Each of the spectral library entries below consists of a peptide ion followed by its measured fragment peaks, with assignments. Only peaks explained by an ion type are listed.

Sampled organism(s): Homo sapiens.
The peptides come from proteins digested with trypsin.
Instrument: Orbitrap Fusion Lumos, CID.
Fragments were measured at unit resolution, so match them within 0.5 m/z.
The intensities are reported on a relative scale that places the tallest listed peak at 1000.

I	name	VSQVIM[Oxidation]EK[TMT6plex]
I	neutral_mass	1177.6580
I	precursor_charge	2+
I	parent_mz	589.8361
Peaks
652.38  1000 <y3> | 765.46  952 <y4> | 376.25  441 <y1> | 496.85  437 <y6^2> |
505.32  401 <y2> | 581.02  375 <precursor-H2O^2> | 414.25  366 <b4> | 864.54  352 <y5> |
527.31  319 <b5> | 488.02  235 <y6-H2O^2> | 803.40  202 <b7> | 674.31  164 <b6> |
315.17  153 <b3> | 540.36  151 <y7^2> | 766.44  142 <y4+i> | 653.39  127 <y3+i> |
386.21  118 <a4> | 297.11  94 <b3-H2O> | 509.36  88 <b5-H2O> | 865.55  71 <y5+i> |
656.26  58 <b6-H2O> | 506.23  56 <y2+i> | 785.32  52 <b7-H2O> | 377.16  47 <y1+i> |
528.24  45 <b5+i> | 634.31  41 <y3-H2O> | 415.12  38 <b4+i> | 396.27  36 <b4-H2O> |
675.29  36 <b6+i> | 383.29  34 <y4^2>
Est. probability: 0.99

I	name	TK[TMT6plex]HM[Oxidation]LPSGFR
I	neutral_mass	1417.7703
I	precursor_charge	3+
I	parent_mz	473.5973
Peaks
372.26  1000 <b4^2> | 428.72  614 <b5^2> | 563.26  577 <y5> | 459.24  506 <b2> |
298.84  370 <b3^2> | 676.39  262 <y6> | 480.89  249 <y8^2> | 230.08  247 <b2^2> |
467.62  245 <precursor-H2O^3> | 623.02  163 <b9^2> | 677.36  112 <y6+i> | 564.30  106 <y5+i> |
466.14  80 <y4> | 460.25  67 <b2+i>
Est. probability: 0.98

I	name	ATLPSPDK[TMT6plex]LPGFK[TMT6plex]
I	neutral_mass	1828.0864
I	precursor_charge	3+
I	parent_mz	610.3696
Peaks
515.55  1000 <y10^3> | 772.76  307 <y10^2> | 577.11  306 <b9^2> | 553.31  195 <y11^3> |
677.36  194 <y4> | 568.10  152 <b9-H2O^2> | 680.67  86 <y8^2> | 773.44  85 <y5-NH3> |
339.35  84 <y4^2> | 727.42  44 <b12^2> | 724.11  40 <y9^2> | 580.46  37 <y3> |
376.25  37 <y1> | 268.16  26 <b3-H2O> | 470.08  22 <b5> | 377.23  13 <y1+i>
Est. probability: 0.99

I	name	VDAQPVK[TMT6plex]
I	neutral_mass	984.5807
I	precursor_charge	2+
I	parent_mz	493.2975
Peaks
572.35  1000 <y3> | 414.16  543 <b4> | 573.29  187 <y3+i> | 475.42  152 <y2> |
376.19  145 <y1> | 484.49  143 <precursor-H2O^2> | 396.07  127 <b4-H2O> | 386.31  94 <y5^2> |
610.20  64 <b6> | 476.44  53 <y2+i> | 415.16  49 <b4+i> | 215.05  34 <b2> |
611.20  16 <b6+i>
Est. probability: 0.99

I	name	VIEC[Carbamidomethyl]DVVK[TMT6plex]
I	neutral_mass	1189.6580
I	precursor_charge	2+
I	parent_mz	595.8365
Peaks
376.26  1000 <y1> | 475.28  833 <y2> | 716.30  424 <b6> | 586.97  371 <precursor-H2O^2> |
815.35  364 <b7> | 489.85  302 <y6^2> | 574.42  199 <y3> | 849.46  189 <y5> |
689.41  180 <y4> | 816.34  136 <b7+i> | 476.23  125 <y2+i> | 978.49  113 <y6> |
377.23  93 <y1+i> | 617.18  92 <b5> | 717.29  86 <b6+i> | 458.20  75 <y2-NH3> |
698.27  53 <b6-H2O> | 474.24  52 <a4> | 850.42  50 <y5+i> | 688.26  45 <a6> |
979.42  40 <y6+i> | 185.13  39 <a2> | 690.33  38 <y4+i> | 213.20  36 <b2> |
342.18  36 <b3> | 575.36  35 <y3+i>
Est. probability: 0.99